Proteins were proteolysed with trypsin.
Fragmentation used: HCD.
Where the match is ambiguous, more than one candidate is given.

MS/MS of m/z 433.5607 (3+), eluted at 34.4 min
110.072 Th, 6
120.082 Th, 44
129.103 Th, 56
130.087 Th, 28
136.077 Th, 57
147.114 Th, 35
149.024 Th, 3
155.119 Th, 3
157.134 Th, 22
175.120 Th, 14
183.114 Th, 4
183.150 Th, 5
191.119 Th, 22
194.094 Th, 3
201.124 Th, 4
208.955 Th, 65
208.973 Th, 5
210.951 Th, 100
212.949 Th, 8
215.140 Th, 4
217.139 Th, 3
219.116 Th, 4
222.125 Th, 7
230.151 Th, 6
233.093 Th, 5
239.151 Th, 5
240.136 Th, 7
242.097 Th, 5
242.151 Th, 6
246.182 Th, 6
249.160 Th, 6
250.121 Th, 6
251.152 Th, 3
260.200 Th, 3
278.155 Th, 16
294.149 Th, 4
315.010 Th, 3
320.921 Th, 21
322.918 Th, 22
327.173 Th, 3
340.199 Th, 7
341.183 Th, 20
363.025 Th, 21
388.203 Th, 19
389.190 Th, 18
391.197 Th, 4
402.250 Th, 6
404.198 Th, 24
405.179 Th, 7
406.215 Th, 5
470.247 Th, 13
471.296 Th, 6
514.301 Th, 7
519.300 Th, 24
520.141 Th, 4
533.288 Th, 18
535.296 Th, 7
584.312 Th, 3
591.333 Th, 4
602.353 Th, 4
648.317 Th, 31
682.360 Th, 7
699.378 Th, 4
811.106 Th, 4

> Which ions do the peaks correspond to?
120.08 = b2-H2O 2+, 129.10 = y1-H2O, 130.09 = y1-NH3, 136.08 = Imm-Y, 147.11 = y1, 239.15 = b2-H2O, 240.14 = b2-NH3, 278.16 = y2, 340.20 = b3-CH4SO, 388.20 = y3-H2O, 389.19 = y3-NH3, 391.20 = int NYI, 404.20 = b3, 406.22 = y3, 519.30 = y4, 682.36 = y5

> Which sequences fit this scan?
QKM(+15.99)VNYIQMK - 0.99

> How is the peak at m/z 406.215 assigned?
Ion y3 is the peak at m/z 406.215: the last 3 residues (QMK), charge 1+.

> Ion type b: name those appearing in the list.
b3.